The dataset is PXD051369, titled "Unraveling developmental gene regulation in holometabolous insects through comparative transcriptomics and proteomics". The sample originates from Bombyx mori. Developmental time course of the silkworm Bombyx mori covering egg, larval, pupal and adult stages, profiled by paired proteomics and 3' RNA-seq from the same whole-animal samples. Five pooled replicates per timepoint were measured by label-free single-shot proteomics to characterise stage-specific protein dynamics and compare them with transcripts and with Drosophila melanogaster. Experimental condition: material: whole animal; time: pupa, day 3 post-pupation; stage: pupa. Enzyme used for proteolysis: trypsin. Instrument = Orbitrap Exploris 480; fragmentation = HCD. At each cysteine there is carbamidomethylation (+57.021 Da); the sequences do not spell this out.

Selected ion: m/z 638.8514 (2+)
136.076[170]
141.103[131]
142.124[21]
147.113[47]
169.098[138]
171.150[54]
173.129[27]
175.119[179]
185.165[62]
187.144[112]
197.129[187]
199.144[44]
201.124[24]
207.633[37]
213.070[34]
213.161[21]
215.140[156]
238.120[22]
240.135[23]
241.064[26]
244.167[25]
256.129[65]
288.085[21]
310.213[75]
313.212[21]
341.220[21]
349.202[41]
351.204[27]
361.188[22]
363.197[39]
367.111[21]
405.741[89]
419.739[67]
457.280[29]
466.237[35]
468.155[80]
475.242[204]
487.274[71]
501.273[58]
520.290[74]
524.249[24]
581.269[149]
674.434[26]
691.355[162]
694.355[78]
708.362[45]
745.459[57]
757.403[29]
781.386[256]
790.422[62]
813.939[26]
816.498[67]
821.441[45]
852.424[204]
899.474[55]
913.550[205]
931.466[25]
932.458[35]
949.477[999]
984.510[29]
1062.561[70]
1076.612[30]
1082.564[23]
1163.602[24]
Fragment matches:
- Imm-Y, 136.076
- int PA-CO, 141.103
- int PA, 169.098
- int SL-CO, 173.129
- y(1), 175.119
- a(2), 187.144
- b(2)-H2O, 197.129
- int SL, 201.124
- b(2), 215.140
- int PAS-H2O, 238.120
- int PAS, 256.129
- b(3)-H2O, 310.213
- y(3), 361.188
- y(9)-H2O²⁺, 466.237
- y(9)²⁺, 475.242
- y(4), 524.249
- y(5), 581.269
- y(6), 694.355
- y(7), 781.386
- y(8), 852.424
- y(9)-H2O, 931.466
- y(9)-NH3, 932.458
- y(9), 949.477
- y(10), 1062.561
- y(11), 1163.602
Rank 1: LTIPASLGYGER
Confidence: near certain
PTMs: none
Molecular formula: C57H93N15O18
Calculated monoisotopic mass: 1275.6823 Da
Share of listed intensity explained: 64%
Bonds covered: 10 of 11
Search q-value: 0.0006
Measured neutral mass: 1275.688 Da
Order taken from the database: G10-E11
Likely interfering peptide: RREPWLYPAATTALIR, charge 3, m/z 638.70; its peaks: b(2) 313.212, y(7) 745.459, y(8) 816.498, y(9) 913.550, y(10) 1076.612